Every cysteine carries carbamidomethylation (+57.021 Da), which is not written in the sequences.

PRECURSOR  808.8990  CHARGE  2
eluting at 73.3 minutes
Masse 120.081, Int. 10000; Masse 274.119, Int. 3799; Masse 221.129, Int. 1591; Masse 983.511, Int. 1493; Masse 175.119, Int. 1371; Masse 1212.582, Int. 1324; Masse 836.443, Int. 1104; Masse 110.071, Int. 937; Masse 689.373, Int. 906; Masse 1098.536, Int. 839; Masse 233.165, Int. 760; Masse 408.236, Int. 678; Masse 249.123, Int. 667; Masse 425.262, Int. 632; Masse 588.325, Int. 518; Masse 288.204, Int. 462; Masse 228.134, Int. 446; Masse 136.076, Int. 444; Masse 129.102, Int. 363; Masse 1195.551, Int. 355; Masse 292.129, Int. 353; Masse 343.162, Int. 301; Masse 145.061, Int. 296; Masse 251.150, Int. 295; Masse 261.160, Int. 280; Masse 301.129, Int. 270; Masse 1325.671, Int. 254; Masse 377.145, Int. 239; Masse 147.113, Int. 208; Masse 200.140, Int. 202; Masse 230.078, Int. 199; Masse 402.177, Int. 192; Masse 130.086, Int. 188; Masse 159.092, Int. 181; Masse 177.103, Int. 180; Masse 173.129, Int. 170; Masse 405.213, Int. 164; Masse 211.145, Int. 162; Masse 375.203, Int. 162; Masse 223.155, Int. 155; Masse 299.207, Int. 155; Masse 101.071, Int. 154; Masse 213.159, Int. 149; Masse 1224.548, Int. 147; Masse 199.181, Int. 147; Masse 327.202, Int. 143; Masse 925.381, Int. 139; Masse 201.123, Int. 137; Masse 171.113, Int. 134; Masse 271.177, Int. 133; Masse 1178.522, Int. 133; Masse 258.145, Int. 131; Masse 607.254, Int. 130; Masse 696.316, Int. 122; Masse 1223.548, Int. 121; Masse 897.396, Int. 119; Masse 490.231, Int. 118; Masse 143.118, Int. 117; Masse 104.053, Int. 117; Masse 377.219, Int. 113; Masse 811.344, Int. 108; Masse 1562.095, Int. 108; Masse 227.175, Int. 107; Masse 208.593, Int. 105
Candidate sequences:
1. (carb)-TFINDFFTYHIR: 99%
Mods: carbamylation on the N-terminus
Chemical formula: C77H105N19O20
Precursor mass error: +3.2 ppm
From protein: Protein-arginine deiminase type-4 (PADI4, Q9UM07)
Organism: Homo sapiens
Order not shown by the fragments: none
Explained peaks:
Masse 120.081, Int. 10000 [imm. F]; Masse 274.119, Int. 3799 [b2-H2O]; Masse 221.129, Int. 1591 [FT-CO internal]; Masse 983.511, Int. 1493 [y7]; Masse 175.119, Int. 1371 [y1]; Masse 1212.582, Int. 1324 [y9]; Masse 836.443, Int. 1104 [y6]; Masse 110.071, Int. 937 [imm. H]; Masse 689.373, Int. 906 [y5]; Masse 1098.536, Int. 839 [y8]; Masse 233.165, Int. 760 [FI-CO internal]; Masse 408.236, Int. 678 [y3-NH3]; Masse 249.123, Int. 667 [FT internal]; Masse 425.262, Int. 632 [y3]; Masse 588.325, Int. 518 [y4]; Masse 288.204, Int. 462 [y2]; Masse 228.134, Int. 446 [IN internal]; Masse 136.076, Int. 444 [imm. Y]; Masse 129.102, Int. 363 [n/a]; Masse 1195.551, Int. 355 [y9-NH3]; Masse 292.129, Int. 353 [b2]; Masse 343.162, Int. 301 [IND internal]; Masse 145.061, Int. 296 [b1]; Masse 251.150, Int. 295 [HI internal]; Masse 261.160, Int. 280 [FI internal]; Masse 301.129, Int. 270 [YH internal]; Masse 1325.671, Int. 254 [y10]; Masse 377.145, Int. 239 [NDF internal]; Masse 147.113, Int. 208 [n/a]; Masse 200.140, Int. 202 [IN-CO internal]; Masse 230.078, Int. 199 [ND internal]; Masse 402.177, Int. 192 [TYH internal]; Masse 130.086, Int. 188 [n/a]; Masse 159.092, Int. 181 [n/a]; Masse 177.103, Int. 180 [n/a]; Masse 173.129, Int. 170 [n/a]; Masse 405.213, Int. 164 [b3]; Masse 211.145, Int. 162 [n/a]; Masse 375.203, Int. 162 [FIN internal]; Masse 223.155, Int. 155 [HI-CO internal]; Masse 299.207, Int. 155 [n/a]; Masse 101.071, Int. 154 [n/a]; Masse 213.159, Int. 149 [n/a]; Masse 1224.548, Int. 147 [n/a]; Masse 199.181, Int. 147 [n/a]; Masse 327.202, Int. 143 [n/a]; Masse 925.381, Int. 139 [n/a]; Masse 201.123, Int. 137 [n/a]; Masse 171.113, Int. 134 [n/a]; Masse 271.177, Int. 133 [y2-NH3]; Masse 1178.522, Int. 133 [n/a]; Masse 258.145, Int. 131 [n/a]; Masse 607.254, Int. 130 [n/a]; Masse 696.316, Int. 122 [n/a]; Masse 1223.548, Int. 121 [n/a]; Masse 897.396, Int. 119 [n/a]; Masse 490.231, Int. 118 [FIND internal]; Masse 143.118, Int. 117 [n/a]; Masse 104.053, Int. 117 [n/a]; Masse 377.219, Int. 113 [a3]; Masse 811.344, Int. 108 [n/a]; Masse 1562.095, Int. 108 [n/a]; Masse 227.175, Int. 107 [n/a]; Masse 208.593, Int. 105 [n/a]

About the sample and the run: The sample analysed here came from Homo sapiens. Sample conditions: clinical group: histologically normal; time: adult; material: monocytes; extract: basic reversed-phase peptide fractionation; method: basic reversed-phase fractionation, LTQ Orbitrap Velos; fraction: 03. The data were collected using HCD fragmentation.